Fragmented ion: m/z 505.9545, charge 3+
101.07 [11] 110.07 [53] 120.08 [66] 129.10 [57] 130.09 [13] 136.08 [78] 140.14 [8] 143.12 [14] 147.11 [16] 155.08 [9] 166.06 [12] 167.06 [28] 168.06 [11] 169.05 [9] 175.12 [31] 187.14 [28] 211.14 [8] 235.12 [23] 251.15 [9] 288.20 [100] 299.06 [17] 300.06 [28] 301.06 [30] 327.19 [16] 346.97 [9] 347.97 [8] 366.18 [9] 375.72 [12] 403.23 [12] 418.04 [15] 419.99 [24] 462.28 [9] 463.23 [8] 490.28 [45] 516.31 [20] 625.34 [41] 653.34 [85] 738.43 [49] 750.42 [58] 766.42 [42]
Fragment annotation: {"y1 +R": 175.12, "y2 +L": 288.20, "y3 +D": 403.23, "y4 +L": 516.31, "y5^2 +H": 327.19, "y6 +P": 750.42, "y6^2": 375.72, "b4": 490.28, "b5 +Y": 653.34, "b6 +L": 766.42, "a4": 462.28, "a5": 625.34, "a6": 738.43, "int(LP)": 211.14, "int(PH)": 235.12, "int(HL)": 251.15, "int(HLD)": 366.18, "int(PHLD)": 463.23, "imm H": 110.07, "imm Y": 136.08}
Proposed peptide: RLGYYLPHLDLR, probability 0.99
Modifications: none; Molecular formula: C71H110N20O17; Mass error: +3.9 ppm; Backbone bonds with an ion: 8 of 11; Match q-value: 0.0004; Protein match: SEA domain-containing protein (A0A8D0I471); Stretches of unproven order: R1-Y4

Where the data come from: Species: Sus scrofa domesticus. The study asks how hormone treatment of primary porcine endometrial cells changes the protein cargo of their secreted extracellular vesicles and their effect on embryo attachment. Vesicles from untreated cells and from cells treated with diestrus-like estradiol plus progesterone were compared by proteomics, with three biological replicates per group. Proteolysis was carried out with trypsin. The experiment used Q Exactive as its mass spectrometer.